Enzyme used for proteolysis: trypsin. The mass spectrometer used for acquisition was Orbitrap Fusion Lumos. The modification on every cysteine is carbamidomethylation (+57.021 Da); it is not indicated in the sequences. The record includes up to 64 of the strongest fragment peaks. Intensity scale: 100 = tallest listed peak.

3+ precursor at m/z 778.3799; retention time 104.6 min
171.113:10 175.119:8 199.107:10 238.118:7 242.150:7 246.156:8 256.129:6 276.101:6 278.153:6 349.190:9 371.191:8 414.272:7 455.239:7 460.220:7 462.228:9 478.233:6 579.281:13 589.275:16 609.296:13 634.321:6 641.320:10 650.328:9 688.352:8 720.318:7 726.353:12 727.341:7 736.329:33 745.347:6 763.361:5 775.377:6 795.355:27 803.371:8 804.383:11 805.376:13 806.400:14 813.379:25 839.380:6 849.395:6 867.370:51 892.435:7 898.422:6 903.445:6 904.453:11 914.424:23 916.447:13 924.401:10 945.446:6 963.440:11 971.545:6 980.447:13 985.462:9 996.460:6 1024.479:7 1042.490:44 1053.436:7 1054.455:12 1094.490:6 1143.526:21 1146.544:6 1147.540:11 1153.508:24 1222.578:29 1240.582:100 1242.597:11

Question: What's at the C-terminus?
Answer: Lysine, written K.

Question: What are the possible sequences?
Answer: LAM(+15.99)QEFMILPTGATSFTEAMK
Est. probability: 95%

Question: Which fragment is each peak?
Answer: 171.113 PT-CO internal, 199.107 PT internal, 238.118 PTG-H2O internal, 256.129 PTG internal, 276.101 M(+15.99)Q internal, 278.153 y2, 349.190 y3, 460.220 b4, 478.233 y4, 579.281 y5, 726.353 y6, 736.329 b6, 803.371 b7-CH4SO, 813.379 y7, 839.380 a7, 867.370 b7, 914.424 y8, 963.440 b8-NH3, 980.447 b8, 985.462 y9, 1024.479 y10-H2O, 1042.490 y10, 1143.526 y11, 1222.578 y12-H2O, 1240.582 y12
Further peaks fit a co-eluting peptide: AFVHWYVGEGMEEGEFSEAR/3 at m/z 777.35, with 175.119 y1, 246.156 y2, 455.239 b4, 462.228 y4, 609.296 y5, 641.320 b5, 795.355 y7, 804.383 b6, 903.445 b7, 924.401 y8